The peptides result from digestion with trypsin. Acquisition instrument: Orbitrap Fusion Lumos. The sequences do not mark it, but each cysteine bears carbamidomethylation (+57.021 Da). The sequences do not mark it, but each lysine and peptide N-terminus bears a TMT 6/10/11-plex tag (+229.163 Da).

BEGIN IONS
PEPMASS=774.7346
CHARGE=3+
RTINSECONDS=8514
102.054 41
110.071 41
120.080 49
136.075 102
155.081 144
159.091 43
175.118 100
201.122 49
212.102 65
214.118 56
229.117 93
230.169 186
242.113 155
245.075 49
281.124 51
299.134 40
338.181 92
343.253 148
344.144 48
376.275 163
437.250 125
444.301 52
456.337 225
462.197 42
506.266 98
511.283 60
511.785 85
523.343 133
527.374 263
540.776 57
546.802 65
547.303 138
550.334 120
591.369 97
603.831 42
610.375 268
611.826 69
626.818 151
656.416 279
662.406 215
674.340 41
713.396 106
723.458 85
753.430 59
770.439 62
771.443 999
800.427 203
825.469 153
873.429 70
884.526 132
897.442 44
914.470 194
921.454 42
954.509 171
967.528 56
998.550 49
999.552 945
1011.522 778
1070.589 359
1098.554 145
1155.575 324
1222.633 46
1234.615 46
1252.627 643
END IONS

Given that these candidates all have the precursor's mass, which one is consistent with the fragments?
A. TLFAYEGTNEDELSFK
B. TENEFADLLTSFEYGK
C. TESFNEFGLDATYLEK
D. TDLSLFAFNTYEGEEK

A - TLFAYEGTNEDELSFK.

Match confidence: 0.98
Marked peaks: 376.275: y1, 523.343: y2, 610.375: y3, 723.458: y4, 967.528: y6, 444.301: b2, 591.369: b3, 662.406: b4, 825.469: b5, 954.509: b6, 102.054: immonium E, 120.080: immonium F, 136.075: immonium Y, 230.169: intact tag